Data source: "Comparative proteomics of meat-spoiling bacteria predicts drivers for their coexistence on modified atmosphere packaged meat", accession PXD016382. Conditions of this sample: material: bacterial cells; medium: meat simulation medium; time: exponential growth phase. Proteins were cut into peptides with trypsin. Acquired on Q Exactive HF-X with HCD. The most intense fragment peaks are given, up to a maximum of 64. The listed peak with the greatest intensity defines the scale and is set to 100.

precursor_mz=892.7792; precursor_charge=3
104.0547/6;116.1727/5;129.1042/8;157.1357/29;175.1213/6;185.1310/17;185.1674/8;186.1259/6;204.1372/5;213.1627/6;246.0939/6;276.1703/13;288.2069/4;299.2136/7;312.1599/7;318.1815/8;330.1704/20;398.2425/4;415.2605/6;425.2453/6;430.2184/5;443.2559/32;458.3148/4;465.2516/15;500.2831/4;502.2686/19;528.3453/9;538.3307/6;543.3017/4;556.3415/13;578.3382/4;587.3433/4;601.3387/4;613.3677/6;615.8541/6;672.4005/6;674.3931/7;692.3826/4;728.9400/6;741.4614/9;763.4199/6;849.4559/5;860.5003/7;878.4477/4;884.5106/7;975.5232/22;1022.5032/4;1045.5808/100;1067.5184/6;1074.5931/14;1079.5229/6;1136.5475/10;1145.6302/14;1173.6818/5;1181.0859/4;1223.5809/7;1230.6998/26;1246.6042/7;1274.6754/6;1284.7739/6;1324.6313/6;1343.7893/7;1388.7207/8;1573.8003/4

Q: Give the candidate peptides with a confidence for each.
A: AIMNLGIHPNYQTSGGGSDANIFNGK
Confidence: confident

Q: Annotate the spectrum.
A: y2 at 204.1372; y3 at 318.1815; y4 at 465.2516; y5 at 578.3382; y6 at 692.3826; y7 at 763.4199; y8 at 878.4477; y10 at 1022.5032; y11 at 1079.5229; y12 at 1136.5475; y13 at 1223.5809; y14 at 1324.6313; y21^2+ at 1067.5184; y23^2+ at 1181.0859; y24^2+ at 1246.6042; b2 at 185.1310; b4 at 430.2184; b5 at 543.3017; y1-H2O at 129.1042; y2-H2O at 186.1259; a2 at 157.1357; imm M at 104.0547
Likely co-fragmented peptide: VIGQNEAVDSVTDAVIR, 2+, precursor 893.49. Ions: y1 at 175.1213; b2 at 213.1627; y2 at 288.2069; b4 at 398.2425; y4 at 458.3148; y6 at 674.3931; y8 at 860.5003; y9 at 975.5232; y10 at 1074.5931; y11 at 1145.6302; y12 at 1274.6754; y13 at 1388.7207; y15 at 1573.8003